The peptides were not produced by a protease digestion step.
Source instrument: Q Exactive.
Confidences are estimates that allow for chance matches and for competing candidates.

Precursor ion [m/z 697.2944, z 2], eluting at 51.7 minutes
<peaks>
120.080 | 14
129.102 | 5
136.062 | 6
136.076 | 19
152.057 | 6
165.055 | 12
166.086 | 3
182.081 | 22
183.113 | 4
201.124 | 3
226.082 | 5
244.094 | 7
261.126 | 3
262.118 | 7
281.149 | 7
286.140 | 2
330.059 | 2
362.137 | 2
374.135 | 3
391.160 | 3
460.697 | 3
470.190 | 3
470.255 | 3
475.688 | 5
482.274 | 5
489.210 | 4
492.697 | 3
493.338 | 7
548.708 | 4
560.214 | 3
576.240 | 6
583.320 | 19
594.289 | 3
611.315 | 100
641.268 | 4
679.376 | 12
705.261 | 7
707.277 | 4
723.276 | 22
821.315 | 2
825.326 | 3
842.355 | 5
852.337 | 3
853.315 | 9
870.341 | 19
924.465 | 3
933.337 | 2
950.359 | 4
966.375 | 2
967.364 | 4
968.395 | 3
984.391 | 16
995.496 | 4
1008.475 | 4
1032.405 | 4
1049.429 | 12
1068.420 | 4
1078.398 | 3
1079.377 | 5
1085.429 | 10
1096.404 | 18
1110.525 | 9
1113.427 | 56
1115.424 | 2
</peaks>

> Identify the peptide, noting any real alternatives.
#1 YPNNSM[+15.9949]FNEVY | 95%

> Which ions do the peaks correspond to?
120.08 = imm(F); 136.08 = imm(Y); 182.08 = y1; 226.08 = internal-NE-H2O; 244.09 = internal-NE; 261.13 = b2; 262.12 = internal-FN; 281.15 = y2; 391.16 = internal-FNE; 489.21 = b4; 560.21 = internal-PNNSM[+15.9949]; 576.24 = b5; 705.26 = b6-H2O; 707.28 = internal-PNNSM[+15.9949]F; 723.28 = b6; 842.36 = a7; 852.34 = b7-H2O; 853.32 = b7-NH3; 870.34 = b7; 966.38 = b8-H2O; 967.36 = b8-NH3; 984.39 = b8; 1049.43 = b9-CH4SO; 1085.43 = a9; 1096.40 = b9-NH3; 1113.43 = b9